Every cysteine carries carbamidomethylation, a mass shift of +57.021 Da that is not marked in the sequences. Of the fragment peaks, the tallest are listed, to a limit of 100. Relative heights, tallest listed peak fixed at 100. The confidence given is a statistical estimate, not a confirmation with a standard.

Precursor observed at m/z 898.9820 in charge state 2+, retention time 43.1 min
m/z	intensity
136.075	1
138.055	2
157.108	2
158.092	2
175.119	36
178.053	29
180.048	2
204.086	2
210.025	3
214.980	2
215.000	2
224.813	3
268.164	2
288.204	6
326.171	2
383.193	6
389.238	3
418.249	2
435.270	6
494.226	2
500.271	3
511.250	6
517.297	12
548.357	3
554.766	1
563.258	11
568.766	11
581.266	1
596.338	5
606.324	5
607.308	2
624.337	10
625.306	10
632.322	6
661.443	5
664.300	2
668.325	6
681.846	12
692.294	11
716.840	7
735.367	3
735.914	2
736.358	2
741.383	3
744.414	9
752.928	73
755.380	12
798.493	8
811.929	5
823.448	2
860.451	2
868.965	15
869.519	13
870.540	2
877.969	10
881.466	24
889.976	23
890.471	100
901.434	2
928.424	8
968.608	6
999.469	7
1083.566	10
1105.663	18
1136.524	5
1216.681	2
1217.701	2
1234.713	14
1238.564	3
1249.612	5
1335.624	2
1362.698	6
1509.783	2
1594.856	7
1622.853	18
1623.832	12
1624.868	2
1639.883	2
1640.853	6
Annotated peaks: immonium Y (136.075) | y1-18 (157.108) | y1-17 (158.092) | y1 (175.119) | y2 (288.204) | y3-17 (418.249) | y3 (435.270) | y4 (548.357) | b5 (563.258) | b10(2+) (568.766) | b11(2+) (625.306) | y5 (661.443) | b12(2+) (681.846) | b6 (692.294) | y13-17(2+) (744.414) | y13(2+) (752.928) | b13(2+) (755.380) | y6 (798.493) | b14(2+) (811.929) | y7 (869.519) | prec-18(2+) (889.976) | prec-17(2+) (890.471) | b8 (928.424) | y8 (968.608) | b9 (999.469) | y9 (1105.663) | b10 (1136.524) | y10-18 (1216.681) | y10-17 (1217.701) | y10 (1234.713) | b11 (1249.612) | b12 (1362.698) | b13 (1509.783) | a14 (1594.856) | b14 (1622.853)
First choice: YEGGREHVAHLLFLR [99%]
Mods: none | Elemental formula: C82H125N25O21 | Theoretical neutral mass: 1795.9482 Da | Intensity explained: 67% | Backbone bonds with an ion: 11 of 14 | Protein match: Alpha-1-acid glycoprotein 2 (ORM2, P19652) | Position in protein: 109-123 | Species: Homo sapiens | Neutral mass: 1795.949 Da | Stretches of unproven order: Y1-E2, G3-R5

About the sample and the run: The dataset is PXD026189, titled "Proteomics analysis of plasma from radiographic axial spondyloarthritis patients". Source species: Homo sapiens. Conditions of this sample: material: depleted plasma; treatment: adalimumab; clinical group: axial spondyloarthritis, non-responder. Digestion of the proteins employed trypsin. Acquisition was done on Q Exactive HF.